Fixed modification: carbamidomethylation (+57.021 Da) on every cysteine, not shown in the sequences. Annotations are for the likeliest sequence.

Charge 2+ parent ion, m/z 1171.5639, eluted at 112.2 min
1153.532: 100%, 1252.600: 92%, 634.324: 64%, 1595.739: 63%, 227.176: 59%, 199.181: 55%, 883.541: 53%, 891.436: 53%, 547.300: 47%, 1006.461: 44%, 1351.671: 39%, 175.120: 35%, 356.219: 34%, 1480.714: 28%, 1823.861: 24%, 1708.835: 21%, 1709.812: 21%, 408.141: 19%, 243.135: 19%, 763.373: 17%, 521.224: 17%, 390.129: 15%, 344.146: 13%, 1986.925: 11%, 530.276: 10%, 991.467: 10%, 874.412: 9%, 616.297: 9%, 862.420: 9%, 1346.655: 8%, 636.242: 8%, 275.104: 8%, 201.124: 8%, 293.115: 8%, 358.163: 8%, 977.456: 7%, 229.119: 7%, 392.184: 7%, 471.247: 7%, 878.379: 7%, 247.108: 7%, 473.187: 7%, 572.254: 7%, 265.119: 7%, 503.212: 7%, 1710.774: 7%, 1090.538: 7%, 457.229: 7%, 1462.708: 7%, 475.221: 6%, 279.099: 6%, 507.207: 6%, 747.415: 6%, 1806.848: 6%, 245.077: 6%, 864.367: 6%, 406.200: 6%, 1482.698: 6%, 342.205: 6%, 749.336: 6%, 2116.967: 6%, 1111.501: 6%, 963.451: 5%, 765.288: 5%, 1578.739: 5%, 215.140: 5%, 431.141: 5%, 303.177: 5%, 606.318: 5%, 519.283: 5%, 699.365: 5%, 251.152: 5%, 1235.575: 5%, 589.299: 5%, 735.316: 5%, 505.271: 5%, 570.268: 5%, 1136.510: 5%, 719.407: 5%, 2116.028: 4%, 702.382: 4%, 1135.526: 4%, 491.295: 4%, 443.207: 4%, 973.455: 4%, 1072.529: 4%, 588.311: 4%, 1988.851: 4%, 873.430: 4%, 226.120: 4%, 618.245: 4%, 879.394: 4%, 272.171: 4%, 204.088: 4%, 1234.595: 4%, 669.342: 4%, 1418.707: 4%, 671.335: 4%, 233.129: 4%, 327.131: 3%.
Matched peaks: 175.120: y1, 303.177: y2, 547.300: y4, 763.373: y6, 891.436: y7, 1006.461: y8, 1153.532: y9, 1252.600: y10, 1351.671: y11, 1480.714: y12, 1595.739: y13, 1708.835: y14, 1823.861: y15, 1986.925: y16, 227.176: b2, 356.219: b3, 519.283: b4, 862.420: b7, 991.467: b8, 1090.538: b9, 530.276: y4-NH3, 873.430: y7-H2O, 874.412: y7-NH3, 1135.526: y9-H2O, 1136.510: y9-NH3, 1234.595: y10-H2O, 1235.575: y10-NH3, 1462.708: y12-H2O, 616.297: b5-H2O, 973.455: b8-H2O, 1072.529: b9-H2O, 199.181: a2, 201.124: DI-CO internal, 215.140: LE-CO internal, 229.119: DI internal, 243.135: LE internal, 245.077: DE internal, 265.119: EY-CO internal, 275.104: EY-H2O internal, 279.099: YD internal, 293.115: EY internal, 344.146: DID internal, 358.163: IDE internal, 390.129: EYD-H2O internal, 392.184: YDI internal, 406.200: LEY internal, 408.141: EYD internal, 457.229: IDEV internal, 473.187: DIDE internal, 507.207: YDID internal, 521.224: LEYD internal
Proposed peptide: LLEYDIDEVVFDQESPFQR
Estimated confidence: 99%
Monoisotopic mass: 2341.1114 Da
Precursor mass error: +0.8 ppm
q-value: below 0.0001
Protein: PABS domain-containing protein (A0A8R1WG68)
Order taken from the database: E14-S15, P16-F17

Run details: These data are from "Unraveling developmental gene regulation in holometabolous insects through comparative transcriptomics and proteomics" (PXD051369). In terms of species, the sample is from Bombyx mori. Recorded for this sample: material: whole animal; time: pupa, day 3 post-pupation; stage: pupa. Protein digestion was performed with trypsin. Spectra were acquired by HCD fragmentation; the instrument was Orbitrap Exploris 480.